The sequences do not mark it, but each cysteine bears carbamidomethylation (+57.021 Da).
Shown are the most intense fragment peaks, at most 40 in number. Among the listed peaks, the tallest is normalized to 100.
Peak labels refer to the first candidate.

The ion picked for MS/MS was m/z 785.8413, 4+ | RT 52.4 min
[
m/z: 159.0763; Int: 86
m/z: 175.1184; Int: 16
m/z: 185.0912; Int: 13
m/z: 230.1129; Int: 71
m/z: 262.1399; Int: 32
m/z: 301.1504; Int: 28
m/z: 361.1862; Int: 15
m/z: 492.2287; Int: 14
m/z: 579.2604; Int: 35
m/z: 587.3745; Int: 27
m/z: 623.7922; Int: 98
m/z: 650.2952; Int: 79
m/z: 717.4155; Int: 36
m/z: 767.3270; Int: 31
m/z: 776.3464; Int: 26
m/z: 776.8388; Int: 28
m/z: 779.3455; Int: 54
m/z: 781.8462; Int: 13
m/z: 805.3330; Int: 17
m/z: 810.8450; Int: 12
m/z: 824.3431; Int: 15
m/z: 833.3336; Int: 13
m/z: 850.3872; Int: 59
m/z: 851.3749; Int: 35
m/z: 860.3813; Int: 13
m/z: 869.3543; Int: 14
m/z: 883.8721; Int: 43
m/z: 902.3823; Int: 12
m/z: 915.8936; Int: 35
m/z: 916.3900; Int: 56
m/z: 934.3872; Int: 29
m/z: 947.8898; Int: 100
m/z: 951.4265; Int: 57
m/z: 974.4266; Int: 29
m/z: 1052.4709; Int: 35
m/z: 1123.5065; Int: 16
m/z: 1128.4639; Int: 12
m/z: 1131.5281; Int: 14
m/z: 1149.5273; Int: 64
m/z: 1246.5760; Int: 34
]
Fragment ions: y2 at 262.1399; y4 at 492.2287; y5 at 579.2604; y6 at 650.2952; y7 at 779.3455; y8 at 850.3872; y9 at 951.4265; y10 at 1052.4709; y11 at 1149.5273; y12 at 1246.5760; y12(2+) at 623.7922; b2 at 159.0763; b3 at 230.1129; b4 at 301.1504; b8 at 767.3270; b9 at 824.3431; b12 at 1123.5065; b18(2+) at 947.8898; y9-NH3 at 934.3872; y11-H2O at 1131.5281
Best match: SAAAVDDHGPTTPHM[+15.9949]DM[+15.9949]QPPTTAEASTEDK
ID confidence: 99%
Theoretical neutral mass: 3139.3346 Da
Share of listed intensity explained: 67%
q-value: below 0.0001
Protein: Restriction endonuclease type I HsdR N-terminal domain-containing protein (Bd2673, Q6MJU5)
Protein positions: 273-302
Observed mass: 3139.336 Da
Order taken from the database: S1-A2, V5-H8, P10-T12, P13-Q18, T27-E28, D29-K30

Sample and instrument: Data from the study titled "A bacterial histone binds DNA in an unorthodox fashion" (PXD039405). Conditions of this sample: organism: Bdellovibrio bacteriovorus; material: cells; extract: whole cell extract; method: Q Exactive, HCD, 120 min gradient. The enzyme used for digestion was trypsin. Fragmentation technique: HCD.